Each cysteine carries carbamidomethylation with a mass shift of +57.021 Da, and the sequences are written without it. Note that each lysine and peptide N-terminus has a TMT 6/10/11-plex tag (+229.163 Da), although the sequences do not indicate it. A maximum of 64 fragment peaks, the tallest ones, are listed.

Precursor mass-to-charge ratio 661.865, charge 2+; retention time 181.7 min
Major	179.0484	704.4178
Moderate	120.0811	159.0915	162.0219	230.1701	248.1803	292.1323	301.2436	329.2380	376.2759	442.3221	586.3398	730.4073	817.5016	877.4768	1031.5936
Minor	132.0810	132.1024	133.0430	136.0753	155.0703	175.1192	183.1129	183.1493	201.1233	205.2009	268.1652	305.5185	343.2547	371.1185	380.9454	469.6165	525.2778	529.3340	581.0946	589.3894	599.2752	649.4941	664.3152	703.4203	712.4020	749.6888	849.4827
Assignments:
mz,ion
179.0484,y1
292.1323,y2
329.2380,b1
442.3221,b2
589.3894,b3
704.4178,b4
817.5016,b5
1031.5936,b7
301.2436,a1
120.0811,F immonium
133.0430,C(cam) immonium
230.1701,intact tag
Peptide: VIFDIVDLC
Conf.: 0.99
Other contenders: none in contention
PTMs: only the fixed ones
Molecular formula: C58[13C]4H100N11[15N]O17S
Bonds covered: 7 of 8
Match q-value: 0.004
Residues whose order the peaks leave open: V6-D7

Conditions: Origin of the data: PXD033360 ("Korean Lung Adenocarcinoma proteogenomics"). The sample under study is from Homo sapiens. Sample conditions: material: lung tissue; clinical group: never-smoker lung adenocarcinoma without EGFR or ALK alteration; extract: tryptic peptides, high-pH reversed-phase fraction, global proteome; fraction: 7. Proteins were proteolysed with trypsin. Fragmentation was carried out by HCD, with Q Exactive as the instrument.